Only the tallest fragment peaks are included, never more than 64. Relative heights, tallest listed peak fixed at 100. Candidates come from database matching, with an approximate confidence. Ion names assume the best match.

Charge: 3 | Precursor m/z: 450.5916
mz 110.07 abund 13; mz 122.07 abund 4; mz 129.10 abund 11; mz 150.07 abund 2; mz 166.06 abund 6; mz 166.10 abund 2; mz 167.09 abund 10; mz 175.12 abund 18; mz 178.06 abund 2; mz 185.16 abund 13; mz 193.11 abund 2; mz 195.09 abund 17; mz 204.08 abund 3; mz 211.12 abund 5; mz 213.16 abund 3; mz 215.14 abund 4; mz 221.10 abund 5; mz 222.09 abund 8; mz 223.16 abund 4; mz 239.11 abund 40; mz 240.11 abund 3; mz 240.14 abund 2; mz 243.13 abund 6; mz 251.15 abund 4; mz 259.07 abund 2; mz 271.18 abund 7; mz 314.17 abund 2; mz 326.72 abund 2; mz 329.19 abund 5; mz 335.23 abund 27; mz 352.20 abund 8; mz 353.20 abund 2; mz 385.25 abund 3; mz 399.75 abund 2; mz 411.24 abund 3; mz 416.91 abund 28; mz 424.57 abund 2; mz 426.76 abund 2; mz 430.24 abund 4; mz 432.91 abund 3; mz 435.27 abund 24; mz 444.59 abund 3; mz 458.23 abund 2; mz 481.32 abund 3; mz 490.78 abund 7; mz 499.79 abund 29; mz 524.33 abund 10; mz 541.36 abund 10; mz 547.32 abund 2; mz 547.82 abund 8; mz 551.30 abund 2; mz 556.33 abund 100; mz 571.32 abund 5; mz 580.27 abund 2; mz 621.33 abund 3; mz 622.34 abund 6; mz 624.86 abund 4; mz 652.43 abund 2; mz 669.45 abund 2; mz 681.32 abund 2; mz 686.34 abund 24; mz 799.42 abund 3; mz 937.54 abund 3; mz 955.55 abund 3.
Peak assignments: [(110.07, "H immonium"), (175.12, "y(1)"), (211.12, "a(2)"), (215.14, "LE-28 internal"), (221.10, "b(2)-18"), (223.16, "HL-28 internal"), (239.11, "b(2)"), (243.13, "LE internal"), (251.15, "HL internal"), (271.18, "y(4)^2"), (326.72, "y(5)-17^2"), (335.23, "y(5)^2"), (352.20, "b(3)"), (399.75, "y(6)^2"), (416.91, "y(10)^3"), (426.76, "y(7)-17^2"), (435.27, "y(7)^2"), (444.59, "p-18^3"), (490.78, "y(8)-18^2"), (499.79, "y(8)^2"), (524.33, "y(4)-17"), (541.36, "y(4)"), (547.32, "y(9)-18^2"), (547.82, "y(9)-17^2"), (556.33, "y(9)^2"), (624.86, "y(10)^2"), (652.43, "y(5)-17"), (669.45, "y(5)"), (681.32, "b(6)")]
Candidate peptides:
* THLEAEKPLRR, probability 0.99
Protein match: bMERB domain-containing protein 1 (BMERB1, Q96MC5)
Position in protein: 9-19
Stretches of unproven order: P8-R10

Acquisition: The material is from Homo sapiens. Fragmented using HCD.